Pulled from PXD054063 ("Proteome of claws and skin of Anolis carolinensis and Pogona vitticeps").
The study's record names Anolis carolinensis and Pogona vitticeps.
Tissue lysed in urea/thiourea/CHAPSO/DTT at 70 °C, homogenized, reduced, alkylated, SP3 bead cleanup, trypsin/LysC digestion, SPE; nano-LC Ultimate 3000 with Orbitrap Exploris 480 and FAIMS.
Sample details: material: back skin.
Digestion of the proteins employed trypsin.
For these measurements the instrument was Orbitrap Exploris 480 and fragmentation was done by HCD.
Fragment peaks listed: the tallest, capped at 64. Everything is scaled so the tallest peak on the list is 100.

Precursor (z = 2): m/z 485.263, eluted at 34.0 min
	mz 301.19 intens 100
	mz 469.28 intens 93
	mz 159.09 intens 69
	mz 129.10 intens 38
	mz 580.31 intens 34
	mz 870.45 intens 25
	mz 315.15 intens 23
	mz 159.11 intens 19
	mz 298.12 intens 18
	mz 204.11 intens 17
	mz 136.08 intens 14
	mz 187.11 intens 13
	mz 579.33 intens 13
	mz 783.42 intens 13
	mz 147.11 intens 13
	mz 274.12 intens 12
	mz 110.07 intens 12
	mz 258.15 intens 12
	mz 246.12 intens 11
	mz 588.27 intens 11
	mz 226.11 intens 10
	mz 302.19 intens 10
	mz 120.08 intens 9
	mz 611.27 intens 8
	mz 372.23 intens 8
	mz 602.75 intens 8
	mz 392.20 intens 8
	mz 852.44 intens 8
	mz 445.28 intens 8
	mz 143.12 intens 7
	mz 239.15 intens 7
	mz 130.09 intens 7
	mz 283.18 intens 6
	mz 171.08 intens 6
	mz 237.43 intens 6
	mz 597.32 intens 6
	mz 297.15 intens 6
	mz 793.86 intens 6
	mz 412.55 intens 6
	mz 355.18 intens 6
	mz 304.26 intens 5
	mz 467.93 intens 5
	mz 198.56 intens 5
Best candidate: VSWQPAPGK
Est. probability: 99%
PTMs: none | Calculated monoisotopic mass: 968.5080 Da | Organism: Pogona vitticeps | Neutral mass: 968.511 Da
Peak assignments:
301.19 → y3
469.28 → y5
159.09 → Imm-W
129.10 → y1-H2O
580.31 → y6-NH3
870.45 → y8
315.15 → internal WQ
159.11 → a2
187.11 → b2
783.42 → y7
147.11 → y1
274.12 → internal SW
246.12 → internal SW-CO
372.23 → y4
852.44 → y8-H2O
130.09 → y1-NH3
283.18 → y3-H2O
297.15 → internal QPA
355.18 → b3-H2O